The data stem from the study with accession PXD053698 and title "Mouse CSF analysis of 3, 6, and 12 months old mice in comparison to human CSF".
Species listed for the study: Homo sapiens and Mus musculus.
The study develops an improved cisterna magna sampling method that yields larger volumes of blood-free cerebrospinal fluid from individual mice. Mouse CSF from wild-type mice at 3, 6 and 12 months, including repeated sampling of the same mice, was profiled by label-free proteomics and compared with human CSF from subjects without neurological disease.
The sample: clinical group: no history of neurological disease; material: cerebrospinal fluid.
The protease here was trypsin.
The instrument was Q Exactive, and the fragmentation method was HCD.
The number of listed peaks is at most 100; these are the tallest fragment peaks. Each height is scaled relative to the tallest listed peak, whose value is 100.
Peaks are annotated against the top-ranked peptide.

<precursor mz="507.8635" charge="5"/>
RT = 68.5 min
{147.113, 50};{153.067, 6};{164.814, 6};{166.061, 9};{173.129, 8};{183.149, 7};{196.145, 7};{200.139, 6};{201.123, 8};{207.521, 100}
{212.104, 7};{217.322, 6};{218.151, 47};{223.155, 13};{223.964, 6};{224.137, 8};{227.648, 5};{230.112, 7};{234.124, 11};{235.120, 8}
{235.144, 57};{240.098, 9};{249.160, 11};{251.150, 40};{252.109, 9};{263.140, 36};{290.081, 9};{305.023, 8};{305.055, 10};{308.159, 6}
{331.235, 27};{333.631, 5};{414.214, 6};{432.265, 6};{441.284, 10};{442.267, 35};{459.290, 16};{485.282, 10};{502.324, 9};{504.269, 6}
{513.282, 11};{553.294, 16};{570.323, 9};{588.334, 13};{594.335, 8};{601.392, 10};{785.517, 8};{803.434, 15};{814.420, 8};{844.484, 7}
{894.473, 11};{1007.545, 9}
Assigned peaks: a2 = 235.14, y1 = 147.11, y2 = 218.15, int. IH = 251.15, b2 = 263.14, y4-NH3 = 442.27, y3 = 331.24, y4 = 459.29, int. IH-CO = 223.16, y5 = 588.33, b7 = 894.47, b4 = 513.28, y4-H2O = 441.28, b8 = 1007.55, int. HN = 252.11, int. C[Carbamidomethyl]E = 290.08, y5-H2O = 570.32, y2-NH3 = 201.12, int. HP = 235.12, int. YIH = 414.21, b8²⁺ = 504.27, y2-H2O = 200.14
Proposed sequence: VYIHPFHLVIHNESTC[Carbamidomethyl]EQLAK [90%]
PTMs: carbamidomethylation on C16; Molecular formula: C115H175N31O32S; Intensity explained: 56%; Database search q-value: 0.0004; Neutral mass: 2534.281 Da; Residues whose order the peaks leave open: V1-Y2, I3-H4, P5-H7, V9-C16